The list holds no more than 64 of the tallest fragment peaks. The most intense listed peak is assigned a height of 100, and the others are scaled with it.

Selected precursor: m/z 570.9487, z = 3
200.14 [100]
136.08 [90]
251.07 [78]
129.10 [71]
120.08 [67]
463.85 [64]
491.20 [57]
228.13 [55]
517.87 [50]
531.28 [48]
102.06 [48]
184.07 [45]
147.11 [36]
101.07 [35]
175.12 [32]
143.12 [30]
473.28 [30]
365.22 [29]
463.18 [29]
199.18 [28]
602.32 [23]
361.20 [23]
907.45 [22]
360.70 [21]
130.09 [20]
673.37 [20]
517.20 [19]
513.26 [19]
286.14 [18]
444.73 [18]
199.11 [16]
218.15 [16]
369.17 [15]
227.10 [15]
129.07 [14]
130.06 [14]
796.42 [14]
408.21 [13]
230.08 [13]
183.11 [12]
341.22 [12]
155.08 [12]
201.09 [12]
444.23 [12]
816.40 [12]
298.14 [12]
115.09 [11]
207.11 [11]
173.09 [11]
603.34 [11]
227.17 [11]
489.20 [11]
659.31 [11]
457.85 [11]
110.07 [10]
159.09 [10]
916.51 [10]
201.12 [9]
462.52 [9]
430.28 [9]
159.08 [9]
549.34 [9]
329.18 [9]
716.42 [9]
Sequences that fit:
1. [Carbamidomethyl]-GLIGDYQGGDEAIFAK, 75%
Measured neutral mass: 1709.824 Da
Annotation:
200.14 [100] (a2)
136.08 [90] (imm. Y)
251.07 [78] (unassigned)
129.10 [71] (y1-H2O)
120.08 [67] (imm. F)
463.85 [64] (unassigned)
491.20 [57] (unassigned)
228.13 [55] (b2)
517.87 [50] (unassigned)
531.28 [48] (unassigned)
102.06 [48] (imm. E)
184.07 [45] (unassigned)
147.11 [36] (y1)
101.07 [35] (imm. Q)
175.12 [32] (unassigned)
143.12 [30] (unassigned)
473.28 [30] (unassigned)
365.22 [29] (y3)
463.18 [29] (unassigned)
199.18 [28] (unassigned)
602.32 [23] (unassigned)
361.20 [23] (unassigned)
907.45 [22] (y9)
360.70 [21] (unassigned)
130.09 [20] (y1-NH3)
673.37 [20] (unassigned)
517.20 [19] (unassigned)
513.26 [19] (b5)
286.14 [18] (internal-IGD)
444.73 [18] (unassigned)
199.11 [16] (unassigned)
218.15 [16] (y2)
369.17 [15] (unassigned)
227.10 [15] (unassigned)
129.07 [14] (unassigned)
130.06 [14] (unassigned)
796.42 [14] (unassigned)
408.21 [13] (unassigned)
230.08 [13] (internal-GGD)
183.11 [12] (y3^2)
341.22 [12] (b3)
155.08 [12] (unassigned)
201.09 [12] (unassigned)
444.23 [12] (unassigned)
816.40 [12] (unassigned)
298.14 [12] (unassigned)
115.09 [11] (unassigned)
207.11 [11] (unassigned)
173.09 [11] (unassigned)
603.34 [11] (unassigned)
227.17 [11] (unassigned)
489.20 [11] (unassigned)
659.31 [11] (unassigned)
457.85 [11] (unassigned)
110.07 [10] (unassigned)
159.09 [10] (unassigned)
916.51 [10] (unassigned)
201.12 [9] (y2-NH3)
462.52 [9] (unassigned)
430.28 [9] (unassigned)
159.08 [9] (unassigned)
549.34 [9] (y5)
329.18 [9] (unassigned)
716.42 [9] (unassigned)

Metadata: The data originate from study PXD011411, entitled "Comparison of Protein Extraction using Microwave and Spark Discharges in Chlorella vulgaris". Taxon: Chlorella vulgaris. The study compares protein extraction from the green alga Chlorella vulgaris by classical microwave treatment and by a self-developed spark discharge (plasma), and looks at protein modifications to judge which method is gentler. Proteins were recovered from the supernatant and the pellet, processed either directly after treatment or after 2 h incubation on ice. Experimental condition: material: whole cells; treatment: spark discharge; extract: pellet; time: directly processed. Digested with trypsin. Acquisition details: instrument Q Exactive, fragmentation HCD.